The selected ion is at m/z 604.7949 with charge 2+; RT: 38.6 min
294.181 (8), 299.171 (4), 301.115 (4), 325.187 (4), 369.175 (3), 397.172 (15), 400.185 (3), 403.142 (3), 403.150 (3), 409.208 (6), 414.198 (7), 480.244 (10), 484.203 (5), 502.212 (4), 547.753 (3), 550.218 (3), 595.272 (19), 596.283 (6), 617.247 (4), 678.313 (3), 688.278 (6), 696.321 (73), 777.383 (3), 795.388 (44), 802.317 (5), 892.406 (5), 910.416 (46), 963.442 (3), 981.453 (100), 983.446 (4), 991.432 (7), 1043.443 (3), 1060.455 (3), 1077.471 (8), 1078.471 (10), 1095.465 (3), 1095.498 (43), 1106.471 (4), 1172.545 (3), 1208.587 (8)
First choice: INADVTDADFK
ID confidence: 99%
Modified residues: none; Elemental formula: C52H81N13O20; Theoretical neutral mass: 1207.5721 Da; Cleavages seen: 9 of 10; Observed mass: 1207.575 Da; Order not fixed by the main ion series: F10-K11
Explained peaks: y2 (294.181) | b3 (299.171) | internal NAD (301.115) | b4-NH3 (397.172) | internal NADV (400.185) | y3 (409.208) | b4 (414.198) | y4 (480.244) | y5 (595.272) | prec-NH3 2+ (596.283) | y6-H2O (678.313) | y6 (696.321) | y7-H2O (777.383) | y7 (795.388) | y8-H2O (892.406) | y8 (910.416) | y9-H2O (963.442) | y9 (981.453) | y10-NH3 (1078.471) | y10 (1095.498) | prec (1208.587)

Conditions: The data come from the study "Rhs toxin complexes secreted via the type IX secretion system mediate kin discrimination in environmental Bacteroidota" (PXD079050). Species of origin: Chryseobacterium nematophagum. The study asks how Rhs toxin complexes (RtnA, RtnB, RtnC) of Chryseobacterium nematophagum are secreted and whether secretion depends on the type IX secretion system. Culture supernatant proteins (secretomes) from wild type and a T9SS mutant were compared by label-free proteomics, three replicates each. Proteins were digested with trypsin. The instrument was timsTOF HT.